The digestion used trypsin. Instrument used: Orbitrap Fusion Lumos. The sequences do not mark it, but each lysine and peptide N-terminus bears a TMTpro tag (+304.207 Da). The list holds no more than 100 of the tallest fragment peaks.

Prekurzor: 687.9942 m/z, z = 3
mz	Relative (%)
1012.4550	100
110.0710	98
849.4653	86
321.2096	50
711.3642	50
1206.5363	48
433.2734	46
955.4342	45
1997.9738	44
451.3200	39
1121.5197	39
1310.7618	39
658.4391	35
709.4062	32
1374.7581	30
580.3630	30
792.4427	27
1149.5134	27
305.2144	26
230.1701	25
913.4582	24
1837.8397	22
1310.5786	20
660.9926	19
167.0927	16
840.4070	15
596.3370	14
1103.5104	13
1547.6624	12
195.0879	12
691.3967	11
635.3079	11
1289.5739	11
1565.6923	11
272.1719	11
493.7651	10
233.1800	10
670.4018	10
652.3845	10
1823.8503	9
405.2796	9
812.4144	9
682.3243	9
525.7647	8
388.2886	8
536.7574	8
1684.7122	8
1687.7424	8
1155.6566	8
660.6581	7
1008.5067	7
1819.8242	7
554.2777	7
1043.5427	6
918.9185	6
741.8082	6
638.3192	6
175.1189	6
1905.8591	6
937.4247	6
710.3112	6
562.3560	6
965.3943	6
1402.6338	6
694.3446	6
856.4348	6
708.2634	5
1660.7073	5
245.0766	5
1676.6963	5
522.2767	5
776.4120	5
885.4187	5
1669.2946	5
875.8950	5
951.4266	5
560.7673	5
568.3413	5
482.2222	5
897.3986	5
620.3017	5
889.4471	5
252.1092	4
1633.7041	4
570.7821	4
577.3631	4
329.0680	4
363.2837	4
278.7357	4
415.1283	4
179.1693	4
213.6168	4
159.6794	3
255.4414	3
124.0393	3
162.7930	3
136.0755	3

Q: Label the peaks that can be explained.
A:
- y1 +K, 451.3200
- y2 +E, 580.3630
- y3 +E, 709.4062
- y4 +M(ox), 856.4348
- y5 +G, 913.4582
- y6++ +H, 525.7647
- y7++ +G, 554.2777
- b1 +Q, 433.2734
- b2 +Y, 596.3370
- b3 +D, 711.3642
- b4 +E, 840.4070
- b5 +D, 955.4342
- b6 +G, 1012.4550
- b7 +H, 1149.5134
- b8 +G, 1206.5363
- b10++ +M(ox)E, 741.8082
- y2-H2O, 562.3560
- y3-H2O, 691.3967
- y4-CH4SO, 792.4427
- y5-CH4SO, 849.4653
- y6-CH4SO++, 493.7651
- y7-CH4SO, 1043.5427
- y7-CH4SO++, 522.2767
- y10-CH4SO, 1402.6338
- b5-H2O, 937.4247
- b9-CH4SO, 1289.5739
- b11-CH4SO, 1547.6624
- a1, 405.2796
- a2, 568.3413
- a4, 812.4144
- a7, 1121.5197
- prec-NH3+++, 682.3243
- GH-CO internal, 167.0927
- GH internal, 195.0879
- DE internal, 245.0766
- GHG internal, 252.1092
- imm. H, 110.0710
- imm. Y, 136.0755
- cleaved tag, 305.2144

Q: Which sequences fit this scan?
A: QYDEDGHGM(ox)EEK
Reliability: high, 99%
Close rivals: nothing close

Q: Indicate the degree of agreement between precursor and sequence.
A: The m/z should be 687.9942 in theory, so the error is +0.1 ppm.

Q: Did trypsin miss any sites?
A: Missed cleavages: none.

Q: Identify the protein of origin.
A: Kinesin light chain 4 (Klc4, Q9DBS5), residues 155 to 166.